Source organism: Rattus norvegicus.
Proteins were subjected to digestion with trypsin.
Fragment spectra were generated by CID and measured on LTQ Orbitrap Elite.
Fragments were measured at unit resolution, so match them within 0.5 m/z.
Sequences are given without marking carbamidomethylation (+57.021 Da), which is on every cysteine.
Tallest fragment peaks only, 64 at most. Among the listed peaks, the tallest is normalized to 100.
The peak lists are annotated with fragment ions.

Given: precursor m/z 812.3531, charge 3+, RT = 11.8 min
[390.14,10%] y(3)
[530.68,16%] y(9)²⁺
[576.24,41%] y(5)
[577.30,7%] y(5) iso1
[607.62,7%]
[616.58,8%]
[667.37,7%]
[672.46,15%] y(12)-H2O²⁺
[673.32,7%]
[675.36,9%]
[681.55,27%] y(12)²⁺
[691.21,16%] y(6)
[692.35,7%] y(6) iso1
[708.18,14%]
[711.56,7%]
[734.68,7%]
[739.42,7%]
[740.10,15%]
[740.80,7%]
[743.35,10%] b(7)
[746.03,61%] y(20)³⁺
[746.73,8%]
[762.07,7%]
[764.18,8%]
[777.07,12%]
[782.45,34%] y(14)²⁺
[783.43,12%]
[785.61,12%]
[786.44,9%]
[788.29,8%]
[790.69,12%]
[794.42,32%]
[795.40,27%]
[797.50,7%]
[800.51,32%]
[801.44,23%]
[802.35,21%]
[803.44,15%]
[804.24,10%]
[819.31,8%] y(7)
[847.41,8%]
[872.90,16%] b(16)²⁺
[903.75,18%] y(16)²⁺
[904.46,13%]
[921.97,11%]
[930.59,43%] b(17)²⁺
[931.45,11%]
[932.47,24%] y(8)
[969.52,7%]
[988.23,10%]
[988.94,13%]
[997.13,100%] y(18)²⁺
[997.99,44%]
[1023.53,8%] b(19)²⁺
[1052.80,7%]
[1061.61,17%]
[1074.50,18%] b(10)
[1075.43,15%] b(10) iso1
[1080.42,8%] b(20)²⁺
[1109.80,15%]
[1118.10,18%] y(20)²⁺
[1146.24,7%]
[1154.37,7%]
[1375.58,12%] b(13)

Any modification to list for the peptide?
None.

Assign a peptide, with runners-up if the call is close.
AENKGENESDEGDKIQDGENEK - confident

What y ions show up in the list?
y3, y5, y6, y7, y8, y9, y12, y14, y16, y18 and y20.

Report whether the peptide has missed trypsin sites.
Total missed: 2 (after K4 and K14).

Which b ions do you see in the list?
b7, b10, b13, b16, b17, b19 and b20.